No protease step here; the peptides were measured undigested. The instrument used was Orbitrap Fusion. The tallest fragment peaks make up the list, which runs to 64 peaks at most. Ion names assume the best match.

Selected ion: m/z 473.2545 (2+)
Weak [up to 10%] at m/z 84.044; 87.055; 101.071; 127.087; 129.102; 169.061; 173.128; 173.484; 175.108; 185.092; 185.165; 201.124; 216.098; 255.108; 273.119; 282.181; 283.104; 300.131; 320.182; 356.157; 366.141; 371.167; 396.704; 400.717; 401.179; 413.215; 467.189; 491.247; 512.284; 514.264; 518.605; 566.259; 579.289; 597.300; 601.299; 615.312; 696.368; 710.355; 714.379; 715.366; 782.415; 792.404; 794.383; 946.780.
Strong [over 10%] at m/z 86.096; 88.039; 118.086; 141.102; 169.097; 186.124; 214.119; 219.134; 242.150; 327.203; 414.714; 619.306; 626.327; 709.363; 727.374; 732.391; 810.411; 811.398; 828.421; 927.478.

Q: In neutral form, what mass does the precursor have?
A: The neutral mass is 944.494 Da, from (m/z − 1.00728) × 2.

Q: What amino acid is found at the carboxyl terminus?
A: V (valine).

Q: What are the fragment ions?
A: 186.124 a2 | 810.411 b8-H2O | 214.119 b2 | 118.086 y1 | 86.096 immonium L/I | 727.374 b7 | 828.421 b8 | 732.391 y7 | 219.134 y2 | 327.203 b3 | 811.398 b8-NH3 | 619.306 y6 | 626.327 b6 | 709.363 b7-H2O | 242.150 int IQ | 714.379 y7-H2O | 320.182 y3 | 87.055 a1 | 491.247 y5 | 201.124 y2-H2O | 715.366 y7-NH3 | 84.044 immonium Q-NH3 | 413.215 int IQGN | 601.299 y6-H2O | 273.119 int GNT | 300.131 int QGN | 401.179 int QGNT | 512.284 b5 | 216.098 int NT | 101.071 immonium Q | 255.108 int GNT-H2O

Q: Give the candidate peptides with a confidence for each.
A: NVIQGNTTV
Certainty: 0.99

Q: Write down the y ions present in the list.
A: y1, y2, y3, y5, y6 and y7.

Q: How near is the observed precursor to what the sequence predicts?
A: The error is +1.8 ppm relative to the theoretical m/z of 473.2536.

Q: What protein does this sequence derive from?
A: FAS-associated factor 1 (FAF1, Q9UNN5), residues 465 to 473.